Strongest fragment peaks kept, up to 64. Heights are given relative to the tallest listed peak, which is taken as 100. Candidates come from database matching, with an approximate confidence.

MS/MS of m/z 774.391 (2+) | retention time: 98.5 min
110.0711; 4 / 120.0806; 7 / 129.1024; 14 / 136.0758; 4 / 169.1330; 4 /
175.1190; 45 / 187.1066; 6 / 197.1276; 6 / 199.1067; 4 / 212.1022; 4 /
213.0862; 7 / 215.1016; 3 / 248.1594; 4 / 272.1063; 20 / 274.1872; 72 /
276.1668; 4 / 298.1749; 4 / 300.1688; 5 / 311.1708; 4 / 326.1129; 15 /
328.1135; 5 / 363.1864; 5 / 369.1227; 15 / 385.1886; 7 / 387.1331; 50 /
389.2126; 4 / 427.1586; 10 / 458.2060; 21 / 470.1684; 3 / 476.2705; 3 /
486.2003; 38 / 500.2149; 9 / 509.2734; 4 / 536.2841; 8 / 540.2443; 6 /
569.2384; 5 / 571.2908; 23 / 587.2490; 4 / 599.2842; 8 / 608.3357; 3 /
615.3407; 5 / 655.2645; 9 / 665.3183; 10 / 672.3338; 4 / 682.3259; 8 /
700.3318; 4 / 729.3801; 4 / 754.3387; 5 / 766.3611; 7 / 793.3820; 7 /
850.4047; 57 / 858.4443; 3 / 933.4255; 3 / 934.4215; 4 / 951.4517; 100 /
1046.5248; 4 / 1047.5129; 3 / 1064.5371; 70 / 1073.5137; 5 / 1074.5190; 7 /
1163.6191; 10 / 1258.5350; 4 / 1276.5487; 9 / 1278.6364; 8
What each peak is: 169.1330 -> a2; 175.1190 -> y1; 197.1276 -> b2; 298.1749 -> b3; 326.1129 -> y2; 427.1586 -> y3; 509.2734 -> b5; 540.2443 -> y4; 608.3357 -> b6; 655.2645 -> y5; 754.3387 -> y6
Hits:
  VPTPNVSVVDLTC[Trioxidation]R | 0.40
Neutral mass: 1546.767 Da

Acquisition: The biological material was derived from Mus musculus. Sample details: genotype: wild type; material: kidney; extract: integral membrane fraction (carbonate-extracted); time: adult. Proteins were subjected to digestion with trypsin.